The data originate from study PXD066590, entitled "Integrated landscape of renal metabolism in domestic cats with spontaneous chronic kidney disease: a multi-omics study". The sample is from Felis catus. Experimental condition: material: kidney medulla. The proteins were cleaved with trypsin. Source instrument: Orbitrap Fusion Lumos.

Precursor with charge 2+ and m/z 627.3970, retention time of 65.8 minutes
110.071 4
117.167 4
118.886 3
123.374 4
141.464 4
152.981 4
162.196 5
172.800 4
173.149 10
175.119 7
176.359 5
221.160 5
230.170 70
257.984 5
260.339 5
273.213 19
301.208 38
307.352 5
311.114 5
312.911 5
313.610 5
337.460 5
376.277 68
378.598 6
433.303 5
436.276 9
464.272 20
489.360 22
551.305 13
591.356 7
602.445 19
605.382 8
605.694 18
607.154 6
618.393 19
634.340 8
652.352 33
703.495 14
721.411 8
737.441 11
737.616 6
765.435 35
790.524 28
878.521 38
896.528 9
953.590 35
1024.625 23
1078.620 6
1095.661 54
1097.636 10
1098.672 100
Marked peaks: y1+ at 376.277, y2+ at 489.360, y3+ at 602.445, y4+ at 703.495, y5+ at 790.524, y6+ at 953.590, b1+ at 301.208, b2+ at 464.272, b3+ at 551.305, b4+ at 652.352, b5+ at 765.435, b6+ at 878.521, b4-H2O+ at 634.340, a1+ at 273.213, a2+ at 436.276, a5+ at 737.441, parent-H2O++ at 618.393, cleaved tag at 230.170
Plausible peptides:
1. [TMT6plex]-AYSTLIK[TMT6plex] (near certain)
Modified residues: a TMT 6/10/11-plex tag on the N-terminus and a TMT 6/10/11-plex tag on K7 | Formula: C53[13C]8H102N10[15N]2O15 | Error: -0.2 ppm | Intensity explained: 58% | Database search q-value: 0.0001 | Order taken from the database: none